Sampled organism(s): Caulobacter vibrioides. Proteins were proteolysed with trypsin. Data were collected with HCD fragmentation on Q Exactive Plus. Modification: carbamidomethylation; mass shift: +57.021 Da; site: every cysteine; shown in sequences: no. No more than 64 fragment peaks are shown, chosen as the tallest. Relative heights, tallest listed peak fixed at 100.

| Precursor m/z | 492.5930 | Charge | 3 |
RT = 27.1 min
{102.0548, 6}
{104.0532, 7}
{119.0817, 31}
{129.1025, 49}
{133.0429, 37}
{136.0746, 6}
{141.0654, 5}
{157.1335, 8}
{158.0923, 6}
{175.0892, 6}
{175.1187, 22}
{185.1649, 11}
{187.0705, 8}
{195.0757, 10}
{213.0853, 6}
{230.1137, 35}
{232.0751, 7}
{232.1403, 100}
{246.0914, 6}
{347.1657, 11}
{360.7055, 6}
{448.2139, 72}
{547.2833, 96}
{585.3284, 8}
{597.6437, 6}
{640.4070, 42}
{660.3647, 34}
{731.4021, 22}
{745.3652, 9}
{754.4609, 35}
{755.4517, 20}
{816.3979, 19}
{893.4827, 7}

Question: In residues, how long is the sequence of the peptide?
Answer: The peptide is 15 residues long.

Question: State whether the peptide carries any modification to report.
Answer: None to report.

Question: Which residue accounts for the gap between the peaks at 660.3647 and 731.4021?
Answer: The gap comes to 71.0374. The residue that fits is alanine (A), residue mass 71.0371.

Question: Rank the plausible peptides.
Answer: SKGLGAACALVTDGR
P(correct): 0.99

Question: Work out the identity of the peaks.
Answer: {"y2+": 232.1403, "y5+": 547.2833, "y4+": 448.2139, "C(cam) immonium": 133.0429, "y6+": 660.3647, "y7+": 731.4021, "y1+": 175.1187, "b9+": 816.3979, "y3+": 347.1657, "b8+": 745.3652, "b7+": 585.3284, "int AC": 232.0751, "y1-NH3+": 158.0923}